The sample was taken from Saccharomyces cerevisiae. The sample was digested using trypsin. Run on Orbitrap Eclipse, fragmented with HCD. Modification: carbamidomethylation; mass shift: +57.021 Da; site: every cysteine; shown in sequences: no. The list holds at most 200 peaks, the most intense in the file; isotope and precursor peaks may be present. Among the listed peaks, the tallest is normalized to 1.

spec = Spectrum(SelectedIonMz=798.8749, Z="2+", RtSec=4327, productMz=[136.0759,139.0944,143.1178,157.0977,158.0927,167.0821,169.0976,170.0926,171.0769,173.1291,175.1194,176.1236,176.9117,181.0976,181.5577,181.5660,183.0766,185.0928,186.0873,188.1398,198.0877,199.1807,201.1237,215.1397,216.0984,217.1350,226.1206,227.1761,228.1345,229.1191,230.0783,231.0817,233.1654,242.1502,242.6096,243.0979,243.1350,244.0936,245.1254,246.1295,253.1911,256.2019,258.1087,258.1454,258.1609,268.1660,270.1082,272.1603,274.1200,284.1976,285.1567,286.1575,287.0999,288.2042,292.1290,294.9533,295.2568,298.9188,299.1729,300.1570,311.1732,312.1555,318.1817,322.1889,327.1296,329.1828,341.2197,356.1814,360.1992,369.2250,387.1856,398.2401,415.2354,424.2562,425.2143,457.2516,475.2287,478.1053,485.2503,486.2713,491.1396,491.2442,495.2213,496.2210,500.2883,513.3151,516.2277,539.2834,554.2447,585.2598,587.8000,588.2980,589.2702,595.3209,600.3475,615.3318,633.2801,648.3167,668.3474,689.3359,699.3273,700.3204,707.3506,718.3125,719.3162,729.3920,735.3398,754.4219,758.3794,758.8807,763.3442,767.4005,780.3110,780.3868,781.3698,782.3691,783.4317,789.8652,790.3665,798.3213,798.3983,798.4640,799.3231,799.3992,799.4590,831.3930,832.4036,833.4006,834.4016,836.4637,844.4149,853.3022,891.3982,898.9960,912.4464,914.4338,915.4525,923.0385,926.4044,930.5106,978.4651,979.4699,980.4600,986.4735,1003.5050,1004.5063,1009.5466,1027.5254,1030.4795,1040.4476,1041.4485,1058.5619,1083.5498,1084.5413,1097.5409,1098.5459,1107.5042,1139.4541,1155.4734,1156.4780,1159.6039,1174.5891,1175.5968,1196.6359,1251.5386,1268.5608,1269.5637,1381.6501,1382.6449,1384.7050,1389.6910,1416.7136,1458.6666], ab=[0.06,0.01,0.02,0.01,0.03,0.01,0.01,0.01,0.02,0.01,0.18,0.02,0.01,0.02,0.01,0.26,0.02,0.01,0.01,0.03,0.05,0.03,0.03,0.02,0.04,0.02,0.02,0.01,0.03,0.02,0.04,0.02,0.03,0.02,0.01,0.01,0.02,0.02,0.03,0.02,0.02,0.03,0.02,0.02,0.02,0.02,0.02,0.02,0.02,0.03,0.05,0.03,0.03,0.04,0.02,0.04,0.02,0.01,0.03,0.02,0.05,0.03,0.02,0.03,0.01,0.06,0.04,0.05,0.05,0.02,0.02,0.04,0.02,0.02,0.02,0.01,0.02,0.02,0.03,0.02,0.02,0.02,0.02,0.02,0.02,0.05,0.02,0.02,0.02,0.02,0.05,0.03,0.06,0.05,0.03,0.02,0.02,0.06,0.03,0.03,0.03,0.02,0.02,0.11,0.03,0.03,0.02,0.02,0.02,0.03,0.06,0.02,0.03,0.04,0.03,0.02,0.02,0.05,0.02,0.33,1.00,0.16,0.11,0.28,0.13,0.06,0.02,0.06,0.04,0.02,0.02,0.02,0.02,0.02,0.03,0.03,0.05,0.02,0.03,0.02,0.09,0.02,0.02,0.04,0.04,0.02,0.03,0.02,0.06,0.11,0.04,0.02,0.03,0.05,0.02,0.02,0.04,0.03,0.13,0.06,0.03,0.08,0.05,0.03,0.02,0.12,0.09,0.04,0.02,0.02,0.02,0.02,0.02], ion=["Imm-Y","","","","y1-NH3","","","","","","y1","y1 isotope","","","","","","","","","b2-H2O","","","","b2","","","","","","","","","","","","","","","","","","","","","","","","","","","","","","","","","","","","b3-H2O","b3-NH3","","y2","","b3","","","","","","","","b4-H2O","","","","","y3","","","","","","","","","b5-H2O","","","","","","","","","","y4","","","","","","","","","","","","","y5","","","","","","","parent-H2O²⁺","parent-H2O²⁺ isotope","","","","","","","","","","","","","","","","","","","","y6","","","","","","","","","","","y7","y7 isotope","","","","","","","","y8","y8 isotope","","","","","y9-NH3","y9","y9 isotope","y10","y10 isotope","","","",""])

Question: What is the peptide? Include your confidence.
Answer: QSILDNYDYYFR
Chance of being right: 99%

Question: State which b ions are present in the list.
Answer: b2 and b3.

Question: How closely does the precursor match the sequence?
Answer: Compared with the calculated m/z (798.8701), the error amounts to +6.0 ppm.

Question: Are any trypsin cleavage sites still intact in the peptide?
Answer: None present.